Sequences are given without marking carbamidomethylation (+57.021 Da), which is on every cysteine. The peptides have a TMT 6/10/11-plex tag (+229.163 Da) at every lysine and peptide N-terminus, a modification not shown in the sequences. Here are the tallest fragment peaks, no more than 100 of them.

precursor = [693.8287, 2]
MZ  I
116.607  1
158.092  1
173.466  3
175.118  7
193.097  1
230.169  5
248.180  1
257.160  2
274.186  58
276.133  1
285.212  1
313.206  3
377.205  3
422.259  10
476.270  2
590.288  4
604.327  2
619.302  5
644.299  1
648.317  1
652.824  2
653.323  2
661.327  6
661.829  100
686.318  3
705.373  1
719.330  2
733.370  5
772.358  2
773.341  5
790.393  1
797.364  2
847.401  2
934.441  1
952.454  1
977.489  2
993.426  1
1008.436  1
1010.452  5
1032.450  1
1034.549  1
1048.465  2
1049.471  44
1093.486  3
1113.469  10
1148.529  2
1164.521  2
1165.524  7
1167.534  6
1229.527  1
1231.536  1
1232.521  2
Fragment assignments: prec-CH4SO 2+ at 661.829, y2 at 274.186, b8-CH4SO at 1049.471, b8 at 1113.469, y1 at 175.118, y9 at 1010.452, b4-CH4SO at 733.370, intact tag at 230.169, y6 at 590.288, b1 at 377.205, b3-CH4SO at 604.327, y2-NH3 at 257.160, b4 at 797.364, y7 at 719.330, b2-CH4SO at 476.270, b7-CH4SO at 934.441, y9-NH3 at 993.426, y1-NH3 at 158.092, b5-CH4SO at 790.393
Match: M[+15.9949]YQEGGSDVR
Confidence: very strong
Chemical formula: C54[13C]4H92N15[15N]O21S
Error: -1.4 ppm
Explained intensity: 75%
Backbone bonds with an ion: 5 of 9
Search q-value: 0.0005
From protein: enoyl-[acyl-carrier-protein] reductase (CTHT_0013250, G0S1D9)
Protein's organism: Chaetomium thermophilum

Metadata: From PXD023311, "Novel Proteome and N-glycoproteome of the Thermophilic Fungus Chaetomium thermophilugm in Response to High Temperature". organism=Thermochaetoides thermophila. enzyme=trypsin. Instrument used: Q Exactive Plus. Fragmentation used: HCD.